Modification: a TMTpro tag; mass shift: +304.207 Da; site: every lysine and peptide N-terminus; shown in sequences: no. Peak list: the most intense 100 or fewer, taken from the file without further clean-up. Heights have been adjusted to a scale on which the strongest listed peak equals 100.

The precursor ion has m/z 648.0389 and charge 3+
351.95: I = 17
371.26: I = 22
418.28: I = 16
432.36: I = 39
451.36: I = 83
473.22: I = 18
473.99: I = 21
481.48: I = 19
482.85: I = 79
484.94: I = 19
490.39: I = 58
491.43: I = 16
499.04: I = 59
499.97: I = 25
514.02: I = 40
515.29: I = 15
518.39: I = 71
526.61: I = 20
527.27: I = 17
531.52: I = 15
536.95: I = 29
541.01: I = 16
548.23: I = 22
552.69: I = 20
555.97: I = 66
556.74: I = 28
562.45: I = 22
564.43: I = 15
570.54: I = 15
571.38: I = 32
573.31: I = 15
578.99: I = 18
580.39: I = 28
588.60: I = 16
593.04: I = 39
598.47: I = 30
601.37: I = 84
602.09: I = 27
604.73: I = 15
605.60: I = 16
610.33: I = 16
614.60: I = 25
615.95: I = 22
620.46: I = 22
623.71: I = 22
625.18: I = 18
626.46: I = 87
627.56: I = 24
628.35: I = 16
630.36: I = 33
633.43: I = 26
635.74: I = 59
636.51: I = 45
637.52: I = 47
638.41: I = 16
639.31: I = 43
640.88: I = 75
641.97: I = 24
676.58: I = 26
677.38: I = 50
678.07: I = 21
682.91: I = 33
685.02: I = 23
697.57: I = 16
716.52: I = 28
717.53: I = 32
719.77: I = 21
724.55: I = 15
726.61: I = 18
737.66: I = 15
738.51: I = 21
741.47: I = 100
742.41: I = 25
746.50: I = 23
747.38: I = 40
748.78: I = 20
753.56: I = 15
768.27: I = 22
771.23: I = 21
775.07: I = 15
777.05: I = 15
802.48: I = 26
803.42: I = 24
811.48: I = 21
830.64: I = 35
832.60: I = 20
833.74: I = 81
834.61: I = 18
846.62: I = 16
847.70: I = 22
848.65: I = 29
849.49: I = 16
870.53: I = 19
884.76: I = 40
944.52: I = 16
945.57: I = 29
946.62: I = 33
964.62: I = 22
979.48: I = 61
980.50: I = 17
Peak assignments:
m/z 515.29: y4
m/z 741.47: y6 +PE
m/z 371.26: y6(2+)
m/z 870.53: y7 +E
m/z 418.28: b1 +I
m/z 531.52: b2 +L
m/z 717.53: b3 +W
m/z 830.64: b4 +L
m/z 944.52: b5 +N
m/z 536.95: b6(2+) +Q
m/z 601.37: b7(2+) +E
m/z 771.23: b10(2+) +PEI
m/z 884.76: b12(2+) +QV
m/z 742.41: y6 13C
Candidate: ILWLNQEPEIQVR (confidence 99%)
Monoisotopic mass: 1941.1008 Da
Error: -3.1 ppm
Share of listed intensity explained: 16%
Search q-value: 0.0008
Protein: Constitutive coactivator of peroxisome proliferator-activated receptor gamma (FAM120B, Q96EK7)
Position in protein: 680-692
Protein's organism: Homo sapiens
Neutral mass: 1941.095 Da

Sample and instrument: The biological material was derived from Homo sapiens. Cleavage enzyme: trypsin. Tandem mass spectra were obtained on Orbitrap Fusion Lumos by means of CID fragmentation. Expect fragment mass errors of up to 0.5 m/z.